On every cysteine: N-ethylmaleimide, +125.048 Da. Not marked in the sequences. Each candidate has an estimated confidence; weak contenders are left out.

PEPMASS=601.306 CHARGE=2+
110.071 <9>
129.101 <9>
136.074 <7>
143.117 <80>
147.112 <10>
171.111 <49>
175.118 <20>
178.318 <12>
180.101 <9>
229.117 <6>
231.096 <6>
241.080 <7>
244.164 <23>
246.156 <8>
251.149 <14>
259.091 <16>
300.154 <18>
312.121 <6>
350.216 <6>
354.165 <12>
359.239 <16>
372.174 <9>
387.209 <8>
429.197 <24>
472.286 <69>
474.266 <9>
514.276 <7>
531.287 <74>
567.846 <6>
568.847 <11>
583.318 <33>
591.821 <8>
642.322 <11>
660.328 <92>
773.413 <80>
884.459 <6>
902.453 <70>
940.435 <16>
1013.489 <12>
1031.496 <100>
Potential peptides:
  AVEELEGDIAR - 99%
Modified residues: none | Formula: C50H84N14O20 | Bonds covered: 9 of 10 | Residues whose order the peaks leave open: A1-V2
Interpreted peaks:
110.071 <9> = ?
129.101 <9> = ?
136.074 <7> = ?
143.117 <80> = a2
147.112 <10> = ?
171.111 <49> = b2
175.118 <20> = y1
178.318 <12> = ?
180.101 <9> = ?
229.117 <6> = internal-VE
231.096 <6> = internal-EE-CO
241.080 <7> = internal-EE-H2O
244.164 <23> = ?
246.156 <8> = y2
251.149 <14> = ?
259.091 <16> = internal-EE
300.154 <18> = b3
312.121 <6> = ?
350.216 <6> = ?
354.165 <12> = internal-EEL-H2O
359.239 <16> = y3
372.174 <9> = internal-EEL
387.209 <8> = y7²⁺
429.197 <24> = b4
472.286 <69> = ?
474.266 <9> = y4
514.276 <7> = ?
531.287 <74> = y5
567.846 <6> = ?
568.847 <11> = ?
583.318 <33> = ?
591.821 <8> = ?
642.322 <11> = y6-H2O
660.328 <92> = y6
773.413 <80> = y7
884.459 <6> = ?
902.453 <70> = y8
940.435 <16> = ?
1013.489 <12> = y9-H2O
1031.496 <100> = y9

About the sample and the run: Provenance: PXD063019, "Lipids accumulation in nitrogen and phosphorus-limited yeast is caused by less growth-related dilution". Species in the dataset: Yarrowia lipolytica and Rhodotorula toruloides. Sample details: strain: IFO0880; material: cells; method: label-free data-dependent acquisition, Orbitrap Fusion Lumos. Protease: trypsin. The peptide ions were fragmented by HCD.